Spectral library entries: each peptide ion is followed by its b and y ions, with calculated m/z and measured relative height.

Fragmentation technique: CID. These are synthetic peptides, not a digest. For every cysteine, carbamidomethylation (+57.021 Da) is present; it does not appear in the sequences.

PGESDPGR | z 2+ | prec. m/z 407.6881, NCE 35
  717.316[890] y7
  660.295[562] y6
  640.257[84] b7
  531.252[867] y5
  486.183[6904] b5
  444.220[477] y4
  371.156[757] b4
  359.162[673] y7++
  330.651[237] y6++
  329.193[10000] y3
  284.124[555] b3
  266.130[114] y5++
  232.140[148] y2
  175.119[309] y1
  155.081[457] b2

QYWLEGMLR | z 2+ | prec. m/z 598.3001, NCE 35
  1067.534[98] y8
  1021.481[644] b8
  908.397[487] b7
  904.471[3840] y7
  777.357[186] b6
  720.335[984] b5
  718.392[3892] y6
  605.308[6416] y5
  591.293[936] b4
  534.271[740] y8++
  478.208[872] b3
  476.265[10000] y4
  452.739[1718] y7++
  419.243[750] y3
  359.699[58] y6++
  303.157[158] y5++
  292.129[917] b2
  288.203[2269] y2
  175.119[350] y1

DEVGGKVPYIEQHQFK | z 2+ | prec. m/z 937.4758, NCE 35
  1629.875[13] y14
  1580.770[177] b14
  1530.806[164] y13
  1473.785[95] y12
  1452.712[363] b13
  1416.763[99] y11
  1315.653[276] b12
  1288.668[1821] y10
  1189.600[10000] y9
  1187.594[453] b11
  1092.547[296] y8
  1058.552[717] b10
  945.468[93] b9
  929.484[873] y7
  864.423[1113] b15++
  816.400[1157] y6
  815.441[1836] y14++
  790.889[1224] b14++
  782.404[221] b8
  765.907[426] y13++
  737.396[257] y12++
  726.859[166] b13++
  708.885[120] y11++
  687.357[1086] y5
  685.352[4585] b7
  658.330[166] b12++
  644.838[80] y10++
  595.304[128] y9++
  594.301[41] b11++
  586.283[856] b6
  559.299[314] y4
  546.777[34] y8++
  473.237[19] b9++
  458.188[271] b5
  422.240[152] y3
  401.167[181] b4
  344.145[99] b3
  294.181[35] y2

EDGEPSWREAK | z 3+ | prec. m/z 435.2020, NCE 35
  801.305[5] b7
  776.405[1700] y6
  689.373[1365] y5
  615.226[26] b6
  587.778[179] y10++
  579.247[146] b10++
  543.728[853] b9++
  530.265[4282] y9++
  528.194[45] b5
  503.294[488] y4
  501.754[586] y8++
  479.207[23] b8++
  437.233[10000] y7++
  388.706[1879] y6++
  347.193[109] y3
  345.190[807] y5++
  302.098[153] b3
  252.150[180] y4++
  245.077[79] b2
  218.150[1660] y2
  147.113[405] y1

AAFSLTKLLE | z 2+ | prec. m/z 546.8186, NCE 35
  1021.593[21] y9
  950.556[955] y8
  945.577[10000] b9
  832.493[7734] b8
  803.487[2390] y7
  719.409[1055] b7
  716.455[1865] y6
  603.371[6489] y5
  591.314[1248] b6
  511.300[117] y9++
  502.324[2206] y4
  490.266[2399] b5
  475.781[4785] y8++
  473.292[4204] b9++
  416.750[932] b8++
  377.182[735] b4
  374.229[486] y3
  360.208[103] b7++
  302.189[17] y5++
  290.150[608] b3
  261.145[2971] y2

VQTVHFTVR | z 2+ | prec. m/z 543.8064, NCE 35
  987.537[98] y8
  912.494[715] b8
  859.478[10000] y7
  813.425[469] b7
  758.431[3054] y6
  712.378[615] b6
  659.362[7075] y5
  565.309[1101] b5
  522.303[3511] y4
  494.272[1155] y8++
  456.751[218] b8++
  430.243[3694] y7++
  428.250[474] b4
  407.216[70] b7++
  379.719[277] y6++
  375.235[999] y3
  356.692[102] b6++
  330.185[2603] y5++
  329.182[1300] b3
  283.158[135] b5++
  274.187[238] y2
  228.134[2186] b2
  175.119[559] y1

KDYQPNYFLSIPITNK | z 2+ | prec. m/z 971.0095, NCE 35
  1812.917[366] y15
  1794.906[92] b15
  1697.890[521] y14
  1680.863[408] b14
  1579.816[1242] b13
  1534.826[244] y13
  1466.731[150] b12
  1406.768[8291] y12
  1369.679[10000] b11
  1309.715[319] y11
  1256.595[950] b10
  1195.672[637] y10
  1169.563[2096] b9
  1056.479[1093] b8
  1032.609[2057] y9
  909.410[1213] b7
  906.962[151] y15++
  897.957[168] b15++
  885.540[1686] y8
  849.448[202] y14++
  790.411[111] b13++
  772.456[2313] y7
  767.917[105] y13++
  746.347[421] b6
  733.869[77] b12++
  703.888[798] y12++
  685.424[923] y6
  685.343[923] b11++
  655.361[8] y11++
  632.304[156] b5
  628.801[24] b10++
  598.340[16] y10++
  585.285[39] b9++
  572.340[9976] y5
  535.251[653] b4
  475.287[139] y4
  443.274[43] y8++
  407.193[285] b3
  362.203[1148] y3

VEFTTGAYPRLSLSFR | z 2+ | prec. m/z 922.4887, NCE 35
  1669.858[1002] b15
  1615.859[20] y14
  1522.790[343] b14
  1468.791[163] y13
  1435.758[485] b13
  1367.743[125] y12
  1322.674[398] b12
  1266.695[180] y11
  1235.642[259] b11
  1209.674[28] y10
  1138.637[272] y9
  1122.558[868] b10
  975.573[467] y8
  966.457[23] b9
  878.521[402] y7
  872.954[313] y15++
  869.404[213] b8
  835.433[132] b15++
  808.433[10000] y14++
  761.899[12] b14++
  734.899[551] y13++
  722.420[814] y6
  718.383[128] b13++
  706.341[217] b7
  684.375[320] y12++
  635.304[185] b6
  633.851[648] y11++
  618.325[56] b11++
  609.336[580] y5
  605.341[268] y10++
  578.282[43] b5
  569.822[165] y9++
  522.303[161] y4
  488.290[432] y8++
  477.234[86] b4
  409.219[181] y3
  376.187[217] b3
  322.187[128] y2

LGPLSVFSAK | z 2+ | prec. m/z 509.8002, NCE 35
  905.509[466] y9
  872.488[57] b9
  848.488[551] y8
  801.451[37] b8
  751.435[247] y7
  714.419[129] b7
  638.351[1309] y6
  567.350[159] b6
  551.319[553] y5
  468.282[198] b5
  453.258[801] y9++
  452.250[386] y4
  424.747[10000] y8++
  381.250[314] b4
  305.182[264] y3
  268.166[170] b3
  218.150[38] y2
  171.113[96] b2
  147.113[2] y1

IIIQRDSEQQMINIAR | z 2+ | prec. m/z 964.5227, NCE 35
  1753.927[2050] b15
  1701.870[41] y14
  1682.889[500] b14
  1588.786[52] y13
  1569.805[1005] b13
  1460.727[35] y12
  1455.762[1914] b12
  1342.678[1624] b11
  1304.626[4150] y11
  1211.638[1666] b10
  1189.599[8926] y10
  1102.567[1097] y9
  1083.579[1180] b9
  973.525[4331] y8
  955.521[10000] b8
  907.981[901] y15++
  877.467[193] b15++
  851.439[699] y14++
  845.466[1494] y7
  841.948[785] b14++
  826.478[806] b7
  794.897[461] y13++
  785.406[460] b13++
  739.446[6421] b6
  730.867[730] y12++
  728.385[451] b12++
  717.408[1748] y6
  671.843[554] b11++
  624.419[1094] b5
  606.323[698] b10++
  595.303[29] y10++
  586.367[884] y5
  542.293[226] b9++
  487.266[94] y8++
  478.264[48] b8++
  473.283[1096] y4
  468.318[155] b4
  359.240[463] y3
  340.259[99] b3

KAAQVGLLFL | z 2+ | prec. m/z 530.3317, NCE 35
  931.561[86] y9
  928.561[2367] b9
  860.524[184] y8
  789.487[314] y7
  781.493[10000] b8
  668.409[2959] b7
  661.428[1412] y6
  562.360[1512] y5
  555.325[289] b6
  505.338[222] y4
  498.303[2646] b5
  464.784[3535] b9++
  399.235[1416] b4
  392.254[1580] y3
  391.250[462] b8++
  334.708[45] b7++
  279.170[5967] y2
  271.176[331] b3
  200.139[75] b2

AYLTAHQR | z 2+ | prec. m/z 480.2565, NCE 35
  888.469[16] y7
  785.394[1138] b7
  725.405[4756] y6
  657.336[947] b6
  612.321[10000] y5
  520.277[643] b5
  511.274[5063] y4
  449.239[2321] b4
  444.738[2430] y7++
  440.236[5371] y3
  393.201[145] b7++
  363.206[9995] y6++
  348.192[1984] b3
  329.171[199] b6++
  306.664[1461] y5++
  303.178[2194] y2
  256.140[422] y4++
  235.108[4783] b2
  175.119[1078] y1

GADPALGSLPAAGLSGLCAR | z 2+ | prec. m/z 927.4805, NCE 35
  1679.842[155] b19
  1610.868[35] y17
  1608.805[84] b18
  1513.816[24] y16
  1448.774[293] b17
  1442.778[407] y15
  1335.690[17] b16
  1329.694[2263] y14
  1278.669[279] b15
  1272.673[776] y13
  1191.637[329] b14
  1185.641[1017] y12
  1078.553[138] b13
  1072.557[10000] y11
  1021.531[587] b12
  975.504[210] y10
  950.494[234] b11
  904.467[870] y9
  879.457[108] b10
  863.451[81] y18++
  833.430[1230] y8
  805.938[3831] y17++
  782.404[5308] b9
  776.408[208] y7
  669.320[563] b8
  665.351[87] y14++
  663.324[875] y6
  593.324[84] y12++
  582.288[380] b7
  576.292[555] y5
  525.267[1102] b6
  519.271[154] y4
  412.183[267] b5
  406.187[365] y3
  341.146[64] b4

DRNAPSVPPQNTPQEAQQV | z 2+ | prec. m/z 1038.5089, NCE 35
  1830.873[108] b17
  1804.882[40] y17
  1702.814[231] b16
  1690.839[58] y16
  1631.777[164] b15
  1619.802[659] y15
  1522.750[40] y14
  1502.735[143] b14
  1435.718[293] y13
  1374.676[17] b13
  1336.649[10000] y12
  1277.623[953] b12
  1239.596[154] y11
  1176.576[292] b11
  1142.544[50] y10
  1062.533[210] b10
  1014.485[150] y9
  979.969[1293] b18++
  934.474[13] b9
  915.940[536] b17++
  900.442[240] y8
  851.911[58] b16++
  837.421[144] b8
  816.392[30] b15++
  799.394[951] y7
  751.871[7] b14++
  740.369[9009] b7
  702.342[7] y6
  641.300[424] b6
  639.315[2] b12++
  574.283[22] y5
  554.268[54] b5
  467.741[1] b9++
  457.215[419] b4
  445.241[25] y4
  386.178[72] b3
  374.203[29] y3